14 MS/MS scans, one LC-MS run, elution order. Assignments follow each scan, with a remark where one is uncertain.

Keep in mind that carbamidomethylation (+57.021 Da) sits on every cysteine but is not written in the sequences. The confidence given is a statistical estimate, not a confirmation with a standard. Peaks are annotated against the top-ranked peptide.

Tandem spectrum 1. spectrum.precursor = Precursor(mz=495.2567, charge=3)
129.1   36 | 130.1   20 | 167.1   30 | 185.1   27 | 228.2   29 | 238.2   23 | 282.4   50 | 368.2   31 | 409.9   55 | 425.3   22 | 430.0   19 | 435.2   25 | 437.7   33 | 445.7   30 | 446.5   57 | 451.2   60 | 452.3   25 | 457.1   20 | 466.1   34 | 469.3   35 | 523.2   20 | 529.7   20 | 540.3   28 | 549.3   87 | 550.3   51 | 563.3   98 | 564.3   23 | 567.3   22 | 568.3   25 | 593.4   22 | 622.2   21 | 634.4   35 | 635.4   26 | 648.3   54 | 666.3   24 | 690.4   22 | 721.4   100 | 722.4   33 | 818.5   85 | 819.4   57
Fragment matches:
  563.3 y4
  282.4 y4(2+)
  634.4 y5 +A
  721.4 y6 +S
  818.5 y7 +P
  409.9 y7(2+)
  228.2 b2 +RA
  567.3 b5 +S(+79.97)AT
  666.3 b6 +V
  368.2 b4-98
  469.3 b5-98
  549.3 b5-18
  568.3 b6-98
  129.1 a1 or y1-18
  564.3 y4+i
  722.4 y6+i
  819.4 y7+i
Matches: {"RAS(+79.97)ATVPSAPYRK": "98%"}
Bond coverage: 6 of 12; Residues whose order the peaks leave open: R1-A2, S3-T5, P10-K13

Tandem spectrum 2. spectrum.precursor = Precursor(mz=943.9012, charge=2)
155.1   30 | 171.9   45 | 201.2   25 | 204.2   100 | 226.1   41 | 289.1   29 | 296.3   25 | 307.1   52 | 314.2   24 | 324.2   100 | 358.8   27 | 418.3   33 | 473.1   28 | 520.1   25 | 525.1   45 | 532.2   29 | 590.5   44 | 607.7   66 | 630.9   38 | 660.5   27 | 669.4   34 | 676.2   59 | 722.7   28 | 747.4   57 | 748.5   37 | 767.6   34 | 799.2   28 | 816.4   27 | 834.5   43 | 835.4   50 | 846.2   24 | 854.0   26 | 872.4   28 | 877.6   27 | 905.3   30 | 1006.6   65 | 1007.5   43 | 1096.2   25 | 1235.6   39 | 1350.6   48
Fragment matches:
  204.2 y2 +GK
  532.2 y5 +DNV
  676.2 y7 +GS
  747.4 y8 +A
  834.5 y9 +S
  905.3 y10 +A
  1006.6 y11 +T
  1235.6 y13 +TQ
  1350.6 y14 +D
  171.9 b2 +NG
  816.4 y9-18
  155.1 b2-17
  520.1 b5-17
  1007.5 y11+i
Matches: {"NGST(+79.97)PDTQTASAGSDNVGK": "55%", "NGS(+79.97)TPDTQTASAGSDNVGK": "40%"}
The doubt is over which residue is modified.

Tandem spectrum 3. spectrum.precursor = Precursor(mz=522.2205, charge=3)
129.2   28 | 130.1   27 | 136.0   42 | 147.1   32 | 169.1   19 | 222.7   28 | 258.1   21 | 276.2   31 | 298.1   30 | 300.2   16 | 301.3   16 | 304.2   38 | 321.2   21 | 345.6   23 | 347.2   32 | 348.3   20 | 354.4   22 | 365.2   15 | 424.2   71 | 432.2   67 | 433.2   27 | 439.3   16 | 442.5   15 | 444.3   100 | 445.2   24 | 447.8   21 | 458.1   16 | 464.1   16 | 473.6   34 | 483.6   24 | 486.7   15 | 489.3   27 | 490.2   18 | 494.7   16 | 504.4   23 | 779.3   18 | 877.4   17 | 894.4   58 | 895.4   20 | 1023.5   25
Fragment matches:
  147.1 y1 +K
  276.2 y2 +E
  347.2 y3 +A
  444.3 y4 +P
  222.7 y4(2+)
  304.2 b2 +RF
  432.2 b3 +Q
  298.1 b4(2+) +Y
  877.4 b6 +S(+79.97)D
  439.3 b6(2+)
  258.1 y2-18
  779.3 b6-98
  894.4 b7-98
  447.8 b7-98(2+)
  1023.5 b8-98
  129.2 a1 or y1-18
  136.0 immonium Y
  433.2 b3+i
  445.2 y4+i
  895.4 b7-98+i
Matches: {"RFQYS(+79.97)DDEPAEK": "99%"}
Bond coverage: 8 of 11; Residues whose order the peaks leave open: R1-F2, S5-D6, D7-E8

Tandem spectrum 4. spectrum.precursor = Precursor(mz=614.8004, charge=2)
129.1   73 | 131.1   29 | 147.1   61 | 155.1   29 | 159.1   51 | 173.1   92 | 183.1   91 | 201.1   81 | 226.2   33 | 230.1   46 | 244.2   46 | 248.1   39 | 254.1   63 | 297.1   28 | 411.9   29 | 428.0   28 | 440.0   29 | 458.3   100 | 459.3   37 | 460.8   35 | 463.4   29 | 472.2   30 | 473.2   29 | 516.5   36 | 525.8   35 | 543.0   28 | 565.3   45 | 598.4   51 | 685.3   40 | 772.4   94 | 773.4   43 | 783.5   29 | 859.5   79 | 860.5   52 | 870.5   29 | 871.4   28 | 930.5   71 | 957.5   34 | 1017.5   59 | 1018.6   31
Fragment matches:
  147.1 y1 +K
  248.1 y2 +T
  458.3 y4 +PI
  783.5 y7 +SAS(+79.97)
  870.5 y8 +S
  957.5 y9 +S
  201.1 b2 +LS
  129.1 y1-18
  598.4 y6-98
  685.3 y7-98
  772.4 y8-98
  859.5 y9-98
  930.5 y10-98
  1017.5 y11-98
  183.1 b2-18
  254.1 b3-18
  173.1 a2
  244.2 a3
  565.3 precursor-98(2+)
  459.3 y4+i
  773.4 y8-98+i
  860.5 y9-98+i
  1018.6 y11-98+i
Matches: {"LSASSSAS(+79.97)PITK": "95%"}
Bond coverage: 7 of 11; Residues whose order the peaks leave open: L1-S2, S6-S8, P9-I10

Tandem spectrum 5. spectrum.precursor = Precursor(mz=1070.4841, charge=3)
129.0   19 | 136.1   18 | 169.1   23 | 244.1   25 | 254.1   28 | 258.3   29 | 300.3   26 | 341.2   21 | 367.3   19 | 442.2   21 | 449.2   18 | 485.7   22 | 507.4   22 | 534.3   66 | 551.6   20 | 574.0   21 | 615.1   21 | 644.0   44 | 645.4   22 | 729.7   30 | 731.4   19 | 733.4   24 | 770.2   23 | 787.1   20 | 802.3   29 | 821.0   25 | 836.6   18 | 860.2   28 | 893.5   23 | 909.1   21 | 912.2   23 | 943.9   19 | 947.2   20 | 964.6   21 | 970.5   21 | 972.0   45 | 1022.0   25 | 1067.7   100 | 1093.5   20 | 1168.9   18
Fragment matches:
  644.0 y6
  731.4 y7 +S
  802.3 y8 +A
  970.5 y10 +PA
  485.7 y10(2+)
  1067.7 y11 +P
  534.3 y11(2+)
  972.0 y20(2+)
  1168.9 b24(2+)
  860.2 b9-18
Matches: {"DTTNTNSGSTSSNNSQPSSSSTPPAASGPVTDR": "60%"}

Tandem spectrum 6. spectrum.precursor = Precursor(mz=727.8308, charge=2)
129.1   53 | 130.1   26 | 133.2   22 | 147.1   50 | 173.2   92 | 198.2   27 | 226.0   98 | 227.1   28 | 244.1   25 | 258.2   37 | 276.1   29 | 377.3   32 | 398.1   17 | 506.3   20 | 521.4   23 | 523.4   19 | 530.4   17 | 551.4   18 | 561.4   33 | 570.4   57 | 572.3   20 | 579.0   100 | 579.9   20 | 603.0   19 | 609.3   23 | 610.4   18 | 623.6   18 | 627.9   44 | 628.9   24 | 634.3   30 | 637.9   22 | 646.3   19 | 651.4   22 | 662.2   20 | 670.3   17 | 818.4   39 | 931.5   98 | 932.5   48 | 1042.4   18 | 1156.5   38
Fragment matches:
  147.1 y1 +K
  276.1 y2 +E
  377.3 y3 +T
  506.3 y4 +E
  634.3 y5 +Q
  627.9 y10(2+)
  129.1 y1-18
  818.4 y7-98
  931.5 y8-98
  530.4 y9-98(2+)
  1156.5 y10-98
  521.4 b5-18
  173.2 a2
  398.1 a4
  579.0 y10-98(2+) or y9(2+)
  932.5 y8-98+i
Matches: {"TVPQIS(+79.97)DQETEK": "99%"}
Bond coverage: 6 of 11; Residues whose order the peaks leave open: T1-V2, P3-D7

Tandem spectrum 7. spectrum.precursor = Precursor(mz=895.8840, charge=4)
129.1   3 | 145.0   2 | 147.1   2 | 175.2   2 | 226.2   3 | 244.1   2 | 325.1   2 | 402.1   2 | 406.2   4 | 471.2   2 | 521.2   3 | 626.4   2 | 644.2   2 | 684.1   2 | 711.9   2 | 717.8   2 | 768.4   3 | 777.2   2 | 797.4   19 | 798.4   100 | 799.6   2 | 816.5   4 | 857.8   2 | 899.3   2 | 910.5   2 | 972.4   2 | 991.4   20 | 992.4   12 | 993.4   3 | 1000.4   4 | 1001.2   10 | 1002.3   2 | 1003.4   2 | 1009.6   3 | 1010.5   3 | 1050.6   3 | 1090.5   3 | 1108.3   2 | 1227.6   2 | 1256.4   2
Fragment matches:
  147.1 y1 +K
  406.2 y4 +SGD
  521.2 y5 +D
  991.4 y9
  1090.5 y10 +V
  1000.4 y18(2+)
  129.1 y1-18
  244.1 y2-18
  644.2 b7-17
  972.4 b10-98
  899.3 b19-98(2+)
  798.4 b24-98(3+)
  992.4 y9+i
Matches: {"GSSDSNIKNS(+79.97)PGGNSVGQESELEHVPEEDDSGDK": "60%", "GSS(+79.97)DSNIKNSPGGNSVGQESELEHVPEEDDSGDK": "10%", "GSSDSNIKNSPGGNS(+79.97)VGQESELEHVPEEDDSGDK": "10%", "GSSDS(+79.97)NIKNSPGGNSVGQESELEHVPEEDDSGDK": "5%"}
The doubt is over which residue is modified.

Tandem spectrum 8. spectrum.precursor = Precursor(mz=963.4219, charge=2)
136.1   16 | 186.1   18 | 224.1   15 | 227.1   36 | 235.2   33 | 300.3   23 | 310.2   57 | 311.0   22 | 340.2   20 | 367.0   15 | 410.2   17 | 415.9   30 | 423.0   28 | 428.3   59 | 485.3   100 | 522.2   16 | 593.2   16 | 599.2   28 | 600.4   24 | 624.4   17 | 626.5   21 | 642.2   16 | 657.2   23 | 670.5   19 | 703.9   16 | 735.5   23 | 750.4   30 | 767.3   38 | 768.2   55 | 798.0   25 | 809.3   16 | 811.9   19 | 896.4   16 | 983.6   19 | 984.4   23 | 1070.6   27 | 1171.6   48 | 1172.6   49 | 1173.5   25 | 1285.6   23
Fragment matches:
  428.3 y4
  485.3 y5 +G
  599.2 y6 +N
  670.5 y7 +A
  767.3 y8 +P
  896.4 y9 +E
  983.6 y10 +S
  1070.6 y11 +S
  1171.6 y12 +T
  235.2 b2 +SM(+15.99)
  415.9 b3 +T(+79.97)
  642.2 b5 +PE
  410.2 y4-18
  750.4 y8-17
  624.4 b5-18
  657.2 b6-98
Matches: {"SM(+15.99)T(+79.97)PEITSSEPANGPPSK": "95%"}
Bond coverage: 12 of 17; Residues whose order the peaks leave open: S1-M2, P4-E5, P15-K18

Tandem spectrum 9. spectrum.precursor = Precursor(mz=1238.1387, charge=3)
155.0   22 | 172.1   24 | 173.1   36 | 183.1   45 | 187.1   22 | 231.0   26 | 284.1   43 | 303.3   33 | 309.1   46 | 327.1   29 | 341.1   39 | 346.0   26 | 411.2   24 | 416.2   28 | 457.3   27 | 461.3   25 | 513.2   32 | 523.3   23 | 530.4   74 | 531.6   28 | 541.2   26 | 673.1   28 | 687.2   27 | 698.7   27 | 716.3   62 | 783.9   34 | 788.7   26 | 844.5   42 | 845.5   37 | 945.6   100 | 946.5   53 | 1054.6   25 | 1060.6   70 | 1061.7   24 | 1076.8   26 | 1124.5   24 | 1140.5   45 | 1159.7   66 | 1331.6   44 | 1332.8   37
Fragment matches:
  303.3 y2 +RK
  416.2 y3 +L
  530.4 y4 +N
  844.5 y6 +QW
  945.6 y7 +T
  1060.6 y8 +D
  1159.7 y9 +V
  1331.6 y11 +GD
  1124.5 y19-18(2+)
  183.1 b2-18
  411.2 b5-18
  541.2 b6-17
  173.1 a2
  716.3 y5 or a8
  531.6 y4+i
  946.5 y7+i
  1061.7 y8+i
  1332.8 y11+i
Matches: {"EAGNGEDADDNEDDDDDDDDEDGDVDTQWNLRK": "90%"}
Bond coverage: 8 of 32; Residues whose order the peaks leave open: E1-D22, G23-D24, Q28-W29, R32-K33

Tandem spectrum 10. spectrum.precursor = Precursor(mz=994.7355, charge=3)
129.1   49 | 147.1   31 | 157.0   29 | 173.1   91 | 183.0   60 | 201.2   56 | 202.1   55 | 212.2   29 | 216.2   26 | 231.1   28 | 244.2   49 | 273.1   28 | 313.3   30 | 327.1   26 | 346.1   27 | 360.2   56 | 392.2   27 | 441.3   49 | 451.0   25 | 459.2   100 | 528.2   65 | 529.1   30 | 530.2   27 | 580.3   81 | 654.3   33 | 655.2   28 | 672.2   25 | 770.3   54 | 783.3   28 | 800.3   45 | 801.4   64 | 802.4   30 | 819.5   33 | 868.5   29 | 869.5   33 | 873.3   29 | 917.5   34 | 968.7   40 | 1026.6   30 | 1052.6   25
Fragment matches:
  147.1 y1 +K
  770.3 y7
  917.5 y8 +F
  1026.6 y18(2+)
  201.2 b2 +EA
  129.1 y1-18
  819.5 y8-98
  327.1 b4-18
  800.3 b9-18
  173.1 a2
  441.3 b5-18 or y4-18
  459.2 y4 or b5
  528.2 y5-98 or b6-18
  672.2 y7-98 or b14-18(2+)
Matches: {"EAGSNSSNAISLDDDDDDEDFGSS(+79.97)PSKK": "65%", "EAGSNSSNAISLDDDDDDEDFGSSPS(+79.97)KK": "25%"}
The doubt is over which residue is modified.

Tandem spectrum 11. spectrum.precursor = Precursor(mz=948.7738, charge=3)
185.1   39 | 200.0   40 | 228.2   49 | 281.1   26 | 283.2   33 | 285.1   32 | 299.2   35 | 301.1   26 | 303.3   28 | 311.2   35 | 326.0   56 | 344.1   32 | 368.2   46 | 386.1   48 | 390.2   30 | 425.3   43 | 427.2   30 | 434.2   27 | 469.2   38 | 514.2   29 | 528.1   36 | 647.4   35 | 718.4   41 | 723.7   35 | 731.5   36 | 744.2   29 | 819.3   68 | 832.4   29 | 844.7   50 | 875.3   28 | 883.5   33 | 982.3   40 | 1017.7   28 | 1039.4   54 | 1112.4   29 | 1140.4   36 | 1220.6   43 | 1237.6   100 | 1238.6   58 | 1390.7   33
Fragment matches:
  390.2 y3 +QSR
  647.4 y5 +EQ
  718.4 y6 +A
  819.3 y7 +T
  982.3 y8 +Y
  1039.4 y9 +G
  1140.4 y10 +T
  1237.6 y11 +P
  228.2 b2 +LN
  386.1 b4 +SA
  528.1 b6 +AA
  883.5 b11
  200.0 a2
  1238.6 y11+i
Matches: {"LNSAAAAAAAAAS(+79.97)PSNSTPTGYTAEQQSR": "45%", "LNSAAAAAAAAASPSNST(+79.97)PTGYTAEQQSR": "20%", "LNSAAAAAAAAASPS(+79.97)NSTPTGYTAEQQSR": "10%", "LNSAAAAAAAAASPSNS(+79.97)TPTGYTAEQQSR": "10%"}
The doubt is over which residue is modified.

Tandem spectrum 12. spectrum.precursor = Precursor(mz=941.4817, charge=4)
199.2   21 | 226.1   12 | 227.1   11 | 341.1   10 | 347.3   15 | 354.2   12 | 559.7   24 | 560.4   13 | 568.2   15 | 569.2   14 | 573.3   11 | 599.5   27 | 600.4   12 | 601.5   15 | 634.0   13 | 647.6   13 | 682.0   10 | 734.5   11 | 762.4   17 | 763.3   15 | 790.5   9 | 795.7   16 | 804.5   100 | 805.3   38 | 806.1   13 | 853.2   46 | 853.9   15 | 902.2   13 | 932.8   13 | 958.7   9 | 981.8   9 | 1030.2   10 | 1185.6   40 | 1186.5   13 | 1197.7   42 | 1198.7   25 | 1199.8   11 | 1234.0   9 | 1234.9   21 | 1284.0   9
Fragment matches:
  347.3 y3 +SIK
  573.3 y5 +LI
  1197.7 y11
  599.5 y11(2+)
  932.8 y17(2+)
  341.1 b7(2+)
  568.2 b12(2+)
  647.6 b14(2+) +SA
  734.5 b16(2+) +SS
  902.2 b19(2+) +GT(+79.97)P
  1234.0 b25(2+)
  1284.0 b26(2+) +V
  804.5 b18-98(2+)
  1234.9 b26-98(2+)
  634.0 b21-98(3+) or b20(3+)
  853.2 b19-98(2+) or b18(2+)
  1198.7 y11+i
Matches: {"RAGAAPRPSAISSASSGT(+79.97)PPPPEEDVPENNGILISIK": "50%", "RAGAAPRPSAISSAS(+79.97)SGTPPPPEEDVPENNGILISIK": "15%", "RAGAAPRPSAISSASS(+79.97)GTPPPPEEDVPENNGILISIK": "10%", "RAGAAPRPSAISS(+79.97)ASSGTPPPPEEDVPENNGILISIK": "5%"}
The doubt is over which residue is modified.

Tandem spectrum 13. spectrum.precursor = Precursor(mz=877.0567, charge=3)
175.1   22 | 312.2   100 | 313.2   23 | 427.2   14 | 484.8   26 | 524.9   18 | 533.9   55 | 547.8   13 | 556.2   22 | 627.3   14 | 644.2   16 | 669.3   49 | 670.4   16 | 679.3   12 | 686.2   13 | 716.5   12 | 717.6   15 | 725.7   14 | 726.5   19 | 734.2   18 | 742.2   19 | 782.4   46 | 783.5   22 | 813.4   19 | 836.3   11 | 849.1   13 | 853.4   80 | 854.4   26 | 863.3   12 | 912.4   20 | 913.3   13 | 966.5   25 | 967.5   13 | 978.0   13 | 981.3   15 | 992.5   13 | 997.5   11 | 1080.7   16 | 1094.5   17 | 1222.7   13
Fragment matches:
  175.1 y1 +R
  312.2 y2 +H
  427.2 y3 +D
  556.2 y4 +E
  669.3 y5 +L
  782.4 y6 +L
  853.4 y7 +A
  966.5 y8 +L
  1080.7 y9 +N
  627.3 b5
  742.2 b6 +D
  813.4 b7 +A
  912.4 b8 +V
  836.3 y7-17
  1222.7 y21-98(2+)
  644.2 b6-98
  1094.5 b10-98
  547.8 b10-98(2+)
  726.5 b13-98(2+)
  981.3 b9-98 or b17(2+)
  670.4 y5+i
  854.4 y7+i
  913.3 b8+i
  967.5 y8+i
Matches: {"SRS(+79.97)TDDAVS(+79.97)LQDNNLALLEDHR": "65%", "S(+79.97)RSTDDAVS(+79.97)LQDNNLALLEDHR": "20%", "SRST(+79.97)DDAVS(+79.97)LQDNNLALLEDHR": "15%"}
The doubt is over which residue is modified.

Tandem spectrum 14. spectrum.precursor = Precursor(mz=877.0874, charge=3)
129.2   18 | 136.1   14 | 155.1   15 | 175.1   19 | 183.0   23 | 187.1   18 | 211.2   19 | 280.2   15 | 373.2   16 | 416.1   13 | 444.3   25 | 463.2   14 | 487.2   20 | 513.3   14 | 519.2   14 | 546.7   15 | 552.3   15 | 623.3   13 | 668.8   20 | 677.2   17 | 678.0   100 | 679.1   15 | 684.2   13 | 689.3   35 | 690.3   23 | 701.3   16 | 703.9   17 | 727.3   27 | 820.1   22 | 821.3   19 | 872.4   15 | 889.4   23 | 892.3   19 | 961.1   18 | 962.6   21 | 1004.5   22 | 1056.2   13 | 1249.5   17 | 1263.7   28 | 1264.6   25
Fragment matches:
  463.2 y5
  689.3 y7 +PE
  962.6 y10 +AAM
  1263.7 y13 +PGF
  684.2 b13(2+)
  1264.6 y13+i
Matches: {"NS(+79.97)SVGKIDLGDTVPGFAAMPESAASK": "40%", "NSS(+79.97)VGKIDLGDTVPGFAAMPESAASK": "35%", "NSSVGKIDLGDT(+79.97)VPGFAAMPESAASK": "10%"}
The doubt is over which residue is modified.

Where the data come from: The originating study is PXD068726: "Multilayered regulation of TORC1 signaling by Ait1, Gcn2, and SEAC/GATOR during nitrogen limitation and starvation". Species: Saccharomyces cerevisiae. Digestion protease: trypsin. Spectra were acquired on Orbitrap Fusion Lumos. Low-resolution MS/MS; allow 0.5 m/z on fragment masses.